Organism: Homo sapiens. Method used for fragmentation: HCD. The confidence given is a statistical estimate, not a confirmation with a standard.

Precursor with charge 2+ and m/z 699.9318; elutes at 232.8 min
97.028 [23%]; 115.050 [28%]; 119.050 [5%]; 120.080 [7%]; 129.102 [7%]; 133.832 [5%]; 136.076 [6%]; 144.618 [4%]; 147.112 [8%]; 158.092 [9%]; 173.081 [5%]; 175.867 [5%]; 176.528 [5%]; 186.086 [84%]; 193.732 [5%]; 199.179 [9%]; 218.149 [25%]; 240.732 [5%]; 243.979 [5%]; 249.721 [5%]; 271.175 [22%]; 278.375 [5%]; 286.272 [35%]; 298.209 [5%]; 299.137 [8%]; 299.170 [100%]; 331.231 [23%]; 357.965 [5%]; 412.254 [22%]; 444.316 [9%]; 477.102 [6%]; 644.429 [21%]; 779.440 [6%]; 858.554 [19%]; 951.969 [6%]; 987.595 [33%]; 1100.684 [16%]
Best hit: (carb)-AALLETLSLLLAK
Chance of being right: 99%
Other candidates: n/a
PTMs: carbamylation on the N-terminus
Chemical formula: C64H115N15O19
Explained intensity: 72%
Neutral mass: 1397.849 Da
Stretches of unproven order: T6-L7, S8-L9
Peak labels:
m/z 147.112: y1
m/z 218.149: y2
m/z 331.231: y3
m/z 444.316: y4
m/z 644.429: y6
m/z 858.554: y8
m/z 987.595: y9
m/z 1100.684: y10
m/z 115.050: b1
m/z 186.086: b2
m/z 299.170: b3
m/z 412.254: b4
m/z 129.102: y1-H2O
m/z 158.092: a2
m/z 271.175: a3
m/z 298.209: ALL internal